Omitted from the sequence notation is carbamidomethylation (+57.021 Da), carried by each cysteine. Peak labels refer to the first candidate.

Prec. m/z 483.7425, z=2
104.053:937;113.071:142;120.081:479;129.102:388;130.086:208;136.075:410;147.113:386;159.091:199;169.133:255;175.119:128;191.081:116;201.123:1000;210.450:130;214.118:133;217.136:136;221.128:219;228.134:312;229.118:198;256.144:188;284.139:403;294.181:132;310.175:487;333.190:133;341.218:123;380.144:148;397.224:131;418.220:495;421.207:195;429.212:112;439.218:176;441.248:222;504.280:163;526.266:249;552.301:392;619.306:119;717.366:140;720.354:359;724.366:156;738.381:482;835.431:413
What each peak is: y1 +K 147.113 | y2 +Y 310.175 | y3 +E 439.218 | y4 +I 552.301 | y5 +W 738.381 | y6 +P 835.431 | y6^2 418.220 | y1-18 129.102 | y1-17 130.086 | y3-18 421.207 | int. PW-28 256.144 | int. PW 284.139 | int. PWI 397.224 | int. WIE 429.212 | int. PWIE 526.266 | M immonium 104.053 | Y immonium 136.075 | W immonium 159.091
Proposed peptide: MPWIEYK (prob. 0.99)
Chemical formula: C47H67N9O11S
Matched intensity: 56%
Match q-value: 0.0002
Protein: Failed axon connections homolog (LOC116300836, A0A6P8IG45)
Protein positions: 51-57
Order not fixed by the main ion series: none

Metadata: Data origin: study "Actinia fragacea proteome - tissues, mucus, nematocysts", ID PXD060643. The sample is from Actinia fragacea. Recorded for this sample: material: nematocysts; extract: SDT buffer protein extract, trypsin digest. Digestion enzyme: trypsin. Measured on Q Exactive HF.